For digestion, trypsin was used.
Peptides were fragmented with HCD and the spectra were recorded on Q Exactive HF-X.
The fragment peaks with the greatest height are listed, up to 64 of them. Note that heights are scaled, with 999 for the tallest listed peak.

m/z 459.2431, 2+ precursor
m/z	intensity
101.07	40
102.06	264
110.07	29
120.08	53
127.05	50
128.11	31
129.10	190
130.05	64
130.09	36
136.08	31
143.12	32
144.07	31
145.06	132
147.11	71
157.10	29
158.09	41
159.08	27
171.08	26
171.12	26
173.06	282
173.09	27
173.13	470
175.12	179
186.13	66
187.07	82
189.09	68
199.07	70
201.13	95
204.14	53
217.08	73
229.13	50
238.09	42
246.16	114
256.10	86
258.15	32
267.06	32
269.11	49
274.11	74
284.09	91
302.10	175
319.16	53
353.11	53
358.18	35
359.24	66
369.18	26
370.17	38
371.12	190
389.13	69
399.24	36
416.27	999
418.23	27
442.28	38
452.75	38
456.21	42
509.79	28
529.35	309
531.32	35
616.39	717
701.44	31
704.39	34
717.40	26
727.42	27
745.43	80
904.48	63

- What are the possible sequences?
  DGESIGLAR (high, 99%)

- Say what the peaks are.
  102.06 E immonium | 143.12 int IG-CO | 145.06 a2 | 158.09 y1-NH3 | 159.08 int GE-CO | 171.12 int IG | 173.06 b2 | 173.13 int SI-CO | 175.12 y1 | 187.07 int GE | 189.09 int ES-CO | 199.07 int ES-H2O | 201.13 int SI | 217.08 int ES | 229.13 y2-NH3 | 246.16 y2 | 258.15 int SIG | 274.11 a3 | 284.09 b3-H2O | 302.10 b3 | 359.24 y3 | 371.12 b4-H2O | 389.13 b4 | 399.24 y4-NH3 | 416.27 y4 | 529.35 y5 | 616.39 y6 | 727.42 y7-H2O | 745.43 y7